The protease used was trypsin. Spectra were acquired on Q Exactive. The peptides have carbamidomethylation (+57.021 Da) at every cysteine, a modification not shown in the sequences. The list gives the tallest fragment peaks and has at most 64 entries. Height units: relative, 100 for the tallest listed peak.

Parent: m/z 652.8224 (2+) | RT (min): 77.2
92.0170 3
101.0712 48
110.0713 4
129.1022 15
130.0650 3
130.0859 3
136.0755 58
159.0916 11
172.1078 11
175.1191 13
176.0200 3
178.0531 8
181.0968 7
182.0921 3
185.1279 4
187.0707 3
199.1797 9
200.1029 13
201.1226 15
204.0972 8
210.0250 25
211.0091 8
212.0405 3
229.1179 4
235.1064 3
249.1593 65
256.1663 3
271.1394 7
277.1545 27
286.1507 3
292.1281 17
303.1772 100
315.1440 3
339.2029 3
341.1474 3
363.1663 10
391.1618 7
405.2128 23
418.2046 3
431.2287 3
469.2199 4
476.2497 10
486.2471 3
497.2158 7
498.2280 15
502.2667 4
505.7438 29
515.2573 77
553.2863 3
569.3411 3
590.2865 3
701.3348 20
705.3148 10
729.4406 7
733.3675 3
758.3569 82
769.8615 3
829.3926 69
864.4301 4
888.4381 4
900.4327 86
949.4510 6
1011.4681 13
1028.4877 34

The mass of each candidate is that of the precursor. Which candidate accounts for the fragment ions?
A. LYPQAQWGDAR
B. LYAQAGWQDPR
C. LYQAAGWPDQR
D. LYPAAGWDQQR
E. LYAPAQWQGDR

C; LYQAAGWPDQR. Looking at matched b and y ions, we get 5 for A, 8 for B, 12 for C, 5 for D and 3 for E.

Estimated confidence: 99%
Annotation:
y2	303.18
y8	900.43
y6	758.36
y4	515.26
y7	829.39
a2	249.16
immonium Y	136.08
immonium Q	101.07
y9	1028.49
y9-H2O++	505.74
b2	277.15
b3	405.21
y5	701.33
YQ internal	292.13
y4-NH3	498.23
y1	175.12
y9-NH3	1011.47
QA internal	200.10
immonium W	159.09
QA-CO internal	172.11
YQA internal	363.17
b4	476.25
QAA internal	271.14
y2-NH3	286.15
y3	418.20
PDQ internal	341.15
AGW internal	315.14